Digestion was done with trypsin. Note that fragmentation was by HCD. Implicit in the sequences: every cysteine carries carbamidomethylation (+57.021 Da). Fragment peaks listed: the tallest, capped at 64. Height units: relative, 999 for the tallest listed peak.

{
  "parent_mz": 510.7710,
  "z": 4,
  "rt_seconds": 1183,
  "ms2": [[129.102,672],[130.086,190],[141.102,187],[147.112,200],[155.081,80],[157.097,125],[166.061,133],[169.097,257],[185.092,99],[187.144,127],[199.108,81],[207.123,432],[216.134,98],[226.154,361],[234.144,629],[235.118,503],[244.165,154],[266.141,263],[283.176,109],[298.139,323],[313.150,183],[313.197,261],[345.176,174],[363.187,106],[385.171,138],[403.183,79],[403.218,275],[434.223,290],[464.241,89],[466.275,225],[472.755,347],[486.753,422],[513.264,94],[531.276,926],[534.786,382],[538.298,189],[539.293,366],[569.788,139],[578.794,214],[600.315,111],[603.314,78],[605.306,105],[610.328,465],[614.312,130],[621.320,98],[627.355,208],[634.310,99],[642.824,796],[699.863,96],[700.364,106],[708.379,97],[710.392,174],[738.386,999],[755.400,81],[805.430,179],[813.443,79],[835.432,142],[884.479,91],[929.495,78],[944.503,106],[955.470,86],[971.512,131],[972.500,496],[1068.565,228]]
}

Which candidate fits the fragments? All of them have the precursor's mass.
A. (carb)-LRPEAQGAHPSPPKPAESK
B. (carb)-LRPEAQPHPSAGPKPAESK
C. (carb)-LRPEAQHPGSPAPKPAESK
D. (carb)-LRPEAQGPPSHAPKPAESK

B, i.e. (carb)-LRPEAQPHPSAGPKPAESK. Matched b and y fragment ions: 13 for A, 24 for B, 17 for C and 13 for D.

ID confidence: 0.99
Interpreted peaks: 147.112 y1, 234.144 y2, 363.187 y3, 434.223 y4, 531.276 y5, 266.141 y5++, 813.443 y8, 884.479 y9, 971.512 y10, 1068.565 y11, 534.786 y11++, 603.314 y12++, 157.097 b1, 313.197 b2, 539.293 b4, 610.328 b5, 738.386 b6, 835.432 b7, 972.500 b8, 486.753 b8++, 578.794 b10++, 614.312 b11++, 642.824 b12++, 755.400 b14++, 130.086 y1-NH3, 216.134 y2-H2O, 345.176 y3-H2O, 513.264 y5-H2O, 955.470 b8-NH3, 569.788 b10-H2O++, 605.306 b11-H2O++, 634.310 b12-NH3++, 129.102 a1, 710.392 a6, 944.503 a8, 141.102 int. PA-CO, 155.081 int. GP, 169.097 int. PA, 185.092 int. PS, 207.123 int. PH-CO, 226.154 int. PK, 235.118 int. PH, 283.176 int. GPK, 298.139 int. PEA, 313.150 int. PSAG, 385.171 int. PAES, 538.298 int. PSAGPK